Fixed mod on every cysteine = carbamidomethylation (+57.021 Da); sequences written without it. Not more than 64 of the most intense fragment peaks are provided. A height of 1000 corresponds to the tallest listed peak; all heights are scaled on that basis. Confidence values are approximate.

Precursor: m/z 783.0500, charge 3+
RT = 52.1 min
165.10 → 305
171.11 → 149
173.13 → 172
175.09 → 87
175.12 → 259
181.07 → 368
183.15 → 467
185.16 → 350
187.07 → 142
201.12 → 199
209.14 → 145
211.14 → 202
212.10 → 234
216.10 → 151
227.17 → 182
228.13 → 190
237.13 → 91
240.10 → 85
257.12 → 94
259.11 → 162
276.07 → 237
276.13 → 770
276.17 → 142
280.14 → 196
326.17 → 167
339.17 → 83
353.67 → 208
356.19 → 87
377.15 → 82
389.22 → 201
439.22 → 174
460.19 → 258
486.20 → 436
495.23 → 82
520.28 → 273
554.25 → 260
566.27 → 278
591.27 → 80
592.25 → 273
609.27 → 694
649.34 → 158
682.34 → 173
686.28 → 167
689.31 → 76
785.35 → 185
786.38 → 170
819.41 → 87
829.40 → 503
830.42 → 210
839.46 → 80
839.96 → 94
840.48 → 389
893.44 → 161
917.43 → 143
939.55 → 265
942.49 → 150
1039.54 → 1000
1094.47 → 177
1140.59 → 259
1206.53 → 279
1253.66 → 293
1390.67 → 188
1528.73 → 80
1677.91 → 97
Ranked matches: {"[+43.0058]-HVNTNPLCDLTPIFKDYEK": 0.99}
Formula: C104H159N27O33S
Theoretical neutral mass: 2346.1314 Da
Share of listed intensity explained: 41%
Bonds covered: 14 of 18
Organism: Homo sapiens
Precursor neutral mass: 2346.128 Da
Ion assignments: y8 at 1039.54; b5 at 609.27; y6 at 829.40; internal-PLCD at 486.20; b1 at 181.07; y10 at 1253.66; y8^2 at 520.28; b5-17 at 592.25; y4 at 554.25; y9 at 1140.59; b6^2 at 353.67; b2 at 280.14; b9 at 1094.47; y3 at 439.22; y5 at 682.34; y7 at 942.49; b7 at 819.41; b3-17 at 377.15; b4 at 495.23; y12 at 1528.73; b5-18 at 591.27; b6-17 at 689.31

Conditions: Sample source (organism): Homo sapiens. Recorded for this sample: material: lung tissue; clinical group: lung squamous cell carcinoma tumor; method: label-free LC-MS/MS, Q Exactive, basic reversed-phase fractionation; fraction: bRPLC fraction 06. Cleaved with trypsin. Which fragmentation method? HCD.